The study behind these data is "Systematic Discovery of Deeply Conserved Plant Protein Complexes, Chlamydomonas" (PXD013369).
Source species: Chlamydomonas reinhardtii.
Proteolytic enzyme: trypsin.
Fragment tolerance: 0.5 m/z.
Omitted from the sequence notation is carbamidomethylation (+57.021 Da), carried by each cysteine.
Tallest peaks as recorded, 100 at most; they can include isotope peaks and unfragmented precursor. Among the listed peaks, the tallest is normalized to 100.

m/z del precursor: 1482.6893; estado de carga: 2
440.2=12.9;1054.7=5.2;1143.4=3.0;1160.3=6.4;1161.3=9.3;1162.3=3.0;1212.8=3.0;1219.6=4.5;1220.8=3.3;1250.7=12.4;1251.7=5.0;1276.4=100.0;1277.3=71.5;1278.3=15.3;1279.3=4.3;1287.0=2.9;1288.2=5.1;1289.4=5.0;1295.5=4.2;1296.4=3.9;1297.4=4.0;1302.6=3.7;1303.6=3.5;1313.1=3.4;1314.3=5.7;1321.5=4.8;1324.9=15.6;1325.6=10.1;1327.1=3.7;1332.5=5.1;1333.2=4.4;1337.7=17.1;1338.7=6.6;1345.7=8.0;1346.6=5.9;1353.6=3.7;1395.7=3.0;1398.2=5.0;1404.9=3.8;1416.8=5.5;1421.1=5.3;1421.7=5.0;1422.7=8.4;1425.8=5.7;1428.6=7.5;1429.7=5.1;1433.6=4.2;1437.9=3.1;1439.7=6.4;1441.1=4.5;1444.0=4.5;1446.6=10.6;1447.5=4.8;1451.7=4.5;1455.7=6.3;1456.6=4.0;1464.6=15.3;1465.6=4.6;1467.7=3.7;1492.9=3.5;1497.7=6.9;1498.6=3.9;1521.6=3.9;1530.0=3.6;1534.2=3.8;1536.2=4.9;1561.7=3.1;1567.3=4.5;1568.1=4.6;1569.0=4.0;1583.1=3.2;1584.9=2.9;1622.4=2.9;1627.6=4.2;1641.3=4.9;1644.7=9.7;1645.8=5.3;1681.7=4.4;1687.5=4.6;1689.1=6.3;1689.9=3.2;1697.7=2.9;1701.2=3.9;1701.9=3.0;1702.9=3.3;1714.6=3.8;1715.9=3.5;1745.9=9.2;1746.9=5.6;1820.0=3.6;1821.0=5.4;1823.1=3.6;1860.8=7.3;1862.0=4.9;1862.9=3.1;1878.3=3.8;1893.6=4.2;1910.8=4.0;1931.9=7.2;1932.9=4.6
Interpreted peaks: 440.2 = y4, 1250.7 = y12, 1337.7 = y13 +S, 1497.7 = y14 +C, 1644.7 = y15 +F, 1745.9 = y16 +T, 1860.8 = y17 +D, 1931.9 = y18 +A, 1219.6 = b10, 1467.7 = b12 +TF, 1627.6 = b13 +C, 1714.6 = b14 +S, 1910.8 = b16 +PV, 1697.7 = b14-17, 1439.7 = a12, 1251.7 = y12+i, 1338.7 = y13+i, 1498.6 = y14+i, 1645.8 = y15+i, 1746.9 = y16+i, 1862.0 = y17+i, 1932.9 = y18+i
Proposed sequence: NCPIWSQFADTFCSPVQQTAADPPVK (90%)
Mods: only the fixed ones; Precursor mass error: +2.0 ppm; Source protein: DJ-1/PfpI domain-containing protein (CHLRE_10g428950v5, A0A2K3D9Q4); Residues: 314-339; Organism: Chlamydomonas reinhardtii; Precursor neutral mass: 2963.364 Da; Order taken from the database: N1-F8, P15-V16, Q17-D22, P23-K26